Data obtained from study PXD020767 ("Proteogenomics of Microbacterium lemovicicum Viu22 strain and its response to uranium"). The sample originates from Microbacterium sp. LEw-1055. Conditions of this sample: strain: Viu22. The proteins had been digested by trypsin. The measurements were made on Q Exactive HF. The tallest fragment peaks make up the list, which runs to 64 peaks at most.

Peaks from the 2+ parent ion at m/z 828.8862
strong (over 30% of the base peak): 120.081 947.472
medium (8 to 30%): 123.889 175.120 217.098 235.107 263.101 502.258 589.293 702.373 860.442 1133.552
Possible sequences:
1) FDFNWSSALSPETR (secure)
Elemental formula: C75H105N19O24
Calculated mass: 1655.7580 Da
Mass error: -0.1 ppm
Cleavages seen: 8 of 13
Precursor neutral mass: 1655.758 Da
Order not fixed by the main ion series: F1-D2, F3-N4, S7-A8, P11-T13
Peak labels:
imm F 120.081
y1 175.120
a2 235.107
b2 263.101
y4 502.258
y5 589.293
y6 702.373
y8 860.442
y9 947.472
y10 1133.552